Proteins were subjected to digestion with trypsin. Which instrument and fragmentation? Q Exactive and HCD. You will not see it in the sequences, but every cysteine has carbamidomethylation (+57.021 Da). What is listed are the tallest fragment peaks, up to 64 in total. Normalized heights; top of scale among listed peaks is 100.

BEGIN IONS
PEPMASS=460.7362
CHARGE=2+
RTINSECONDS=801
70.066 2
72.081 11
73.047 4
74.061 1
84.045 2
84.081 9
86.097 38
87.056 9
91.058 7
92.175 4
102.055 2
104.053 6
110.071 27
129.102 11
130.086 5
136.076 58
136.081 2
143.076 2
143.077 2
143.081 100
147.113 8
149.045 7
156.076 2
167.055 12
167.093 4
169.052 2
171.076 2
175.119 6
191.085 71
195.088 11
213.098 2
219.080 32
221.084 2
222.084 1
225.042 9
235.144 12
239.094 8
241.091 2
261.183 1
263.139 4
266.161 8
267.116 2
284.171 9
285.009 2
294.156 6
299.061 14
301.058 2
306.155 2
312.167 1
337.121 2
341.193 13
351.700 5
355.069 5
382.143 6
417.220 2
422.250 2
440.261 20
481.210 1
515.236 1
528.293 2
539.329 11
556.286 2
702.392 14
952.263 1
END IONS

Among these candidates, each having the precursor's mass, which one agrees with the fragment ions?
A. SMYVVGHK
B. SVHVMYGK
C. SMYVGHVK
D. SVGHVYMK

Final answer: A, SMYVVGHK.

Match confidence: 99%
Matched peaks:
* 72.081 = V immonium
* 84.081 = K-NH3 immonium
* 104.053 = M immonium
* 110.071 = H immonium
* 129.102 = y1-H2O
* 130.086 = y1-NH3
* 136.076 = Y immonium
* 147.113 = y1
* 167.093 = int(GH-CO)
* 191.085 = a2
* 195.088 = int(GH)
* 219.080 = b2
* 235.144 = int(YV-CO)
* 263.139 = int(YV)
* 266.161 = y2-H2O
* 284.171 = y2
* 294.156 = int(VGH)
* 341.193 = y3
* 351.700 = y6²⁺
* 382.143 = b3
* 417.220 = y7²⁺
* 422.250 = y4-H2O
* 440.261 = y4
* 481.210 = b4
* 539.329 = y5
* 702.392 = y6